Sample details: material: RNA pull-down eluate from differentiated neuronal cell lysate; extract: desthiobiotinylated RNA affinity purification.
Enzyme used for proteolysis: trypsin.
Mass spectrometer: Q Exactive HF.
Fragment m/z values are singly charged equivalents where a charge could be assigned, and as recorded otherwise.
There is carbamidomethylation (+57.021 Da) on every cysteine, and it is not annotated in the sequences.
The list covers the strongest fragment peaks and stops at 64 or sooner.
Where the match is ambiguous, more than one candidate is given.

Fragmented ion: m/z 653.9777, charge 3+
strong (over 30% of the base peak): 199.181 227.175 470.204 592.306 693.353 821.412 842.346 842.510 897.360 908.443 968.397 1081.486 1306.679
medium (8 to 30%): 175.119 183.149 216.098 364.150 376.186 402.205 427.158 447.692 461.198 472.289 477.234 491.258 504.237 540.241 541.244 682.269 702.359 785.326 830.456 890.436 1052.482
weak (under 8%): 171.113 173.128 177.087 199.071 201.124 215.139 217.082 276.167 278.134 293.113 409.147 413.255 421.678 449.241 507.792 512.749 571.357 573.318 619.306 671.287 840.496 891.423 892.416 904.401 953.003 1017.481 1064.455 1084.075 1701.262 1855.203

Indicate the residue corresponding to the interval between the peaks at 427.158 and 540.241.
The distance between the peaks is 113.083, which fits the residue mass of leucine or isoleucine (L/I), 113.084.

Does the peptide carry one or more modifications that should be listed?
No, none to report.

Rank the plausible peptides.
DSSHLMNGPISQTTSQTR
Estimated probability: 99%

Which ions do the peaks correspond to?
173.128 [internal IS-CO], 175.119 [y1+], 201.124 [internal IS], 216.098 [internal SQ], 276.167 [y2+], 402.205 [y7-H2O++], 409.147 [b4-H2O+], 421.678 [b8++], 427.158 [b4+], 461.198 [b9-H2O++], 470.204 [b9++], 491.258 [y4+], 540.241 [b5+], 592.306 [y5+], 671.287 [b6+], 693.353 [y6+], 785.326 [b7+], 821.412 [y7+], 842.346 [b8+], 890.436 [y8-H2O+], 891.423 [y8-NH3+], 908.443 [y8+], 1052.482 [b10+]

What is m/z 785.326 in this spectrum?
mz=785.326; ion=b7+; description=the first 7 residues (DSSHLMN), charge 1+

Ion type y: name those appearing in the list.
y1, y2, y4, y5, y6, y7 and y8.

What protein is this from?
La-related protein 4B (Larp4b, Q6A0A2), residues 23 to 40.